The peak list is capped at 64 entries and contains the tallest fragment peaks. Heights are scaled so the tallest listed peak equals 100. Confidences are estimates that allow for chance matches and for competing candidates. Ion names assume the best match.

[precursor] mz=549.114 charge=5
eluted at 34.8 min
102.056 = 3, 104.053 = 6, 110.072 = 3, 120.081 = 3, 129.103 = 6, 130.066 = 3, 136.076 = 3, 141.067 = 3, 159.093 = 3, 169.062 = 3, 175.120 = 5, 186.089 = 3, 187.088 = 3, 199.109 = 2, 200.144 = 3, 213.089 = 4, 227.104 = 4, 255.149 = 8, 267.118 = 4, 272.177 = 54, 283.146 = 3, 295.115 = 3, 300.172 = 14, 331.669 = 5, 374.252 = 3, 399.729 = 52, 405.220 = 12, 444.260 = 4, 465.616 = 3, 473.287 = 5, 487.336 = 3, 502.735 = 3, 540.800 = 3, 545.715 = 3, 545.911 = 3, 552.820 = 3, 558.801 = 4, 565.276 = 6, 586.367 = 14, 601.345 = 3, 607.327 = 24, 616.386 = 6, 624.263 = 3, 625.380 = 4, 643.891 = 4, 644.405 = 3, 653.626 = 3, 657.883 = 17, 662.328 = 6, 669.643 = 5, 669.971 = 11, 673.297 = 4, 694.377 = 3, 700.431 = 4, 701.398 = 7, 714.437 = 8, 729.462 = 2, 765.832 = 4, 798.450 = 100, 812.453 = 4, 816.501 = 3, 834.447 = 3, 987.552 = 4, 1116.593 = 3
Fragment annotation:
- y(1)+, 175.120
- y(3)+, 374.252
- y(4)+, 487.336
- y(5)+, 616.386
- y(6)+, 729.462
- y(8)+, 987.552
- y(9)+, 1116.593
- y(9)++, 558.801
- y(10)++, 607.327
- y(10)+++, 405.220
- b(2)+, 295.115
- b(9)++, 552.820
- b(10)++, 601.345
- b(11)++, 657.883
- b(12)++, 714.437
- a(2)+, 267.118
- precursor-NH3^5, 545.715
- immonium E, 102.056
- immonium M, 104.053
- immonium Y, 136.076
- precursor-NH3^5 isotope, 545.911
Plausible peptides:
#1 MYLKEIGRIPLLTPEEEIELAKR [0.99]
Intensity explained: 24% | From protein: RNA polymerase sigma factor SigA (sigA, A0A1M6A647) | Position in protein: 96-118 | Precursor neutral mass: 2740.534 Da | Residues the ladder does not order: M1-Y2, L3-I9, A21-K22
Further peaks fit a co-eluting peptide: WIPDLGGLAR (2+, m/z 549.31): b(2)+ 300.172, y(5)+ 473.287, y(6)+ 586.367, y(7)+ 701.398, y(8)+ 798.450

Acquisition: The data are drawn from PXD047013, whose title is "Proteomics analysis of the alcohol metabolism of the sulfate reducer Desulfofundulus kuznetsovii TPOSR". The sample material stems from Desulfofundulus sp. TPOSR. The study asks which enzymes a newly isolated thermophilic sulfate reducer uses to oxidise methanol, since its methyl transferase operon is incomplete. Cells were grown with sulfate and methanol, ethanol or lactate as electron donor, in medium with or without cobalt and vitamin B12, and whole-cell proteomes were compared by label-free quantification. Peptides were produced with trypsin as the protease. Setup: Orbitrap Exploris 480, HCD.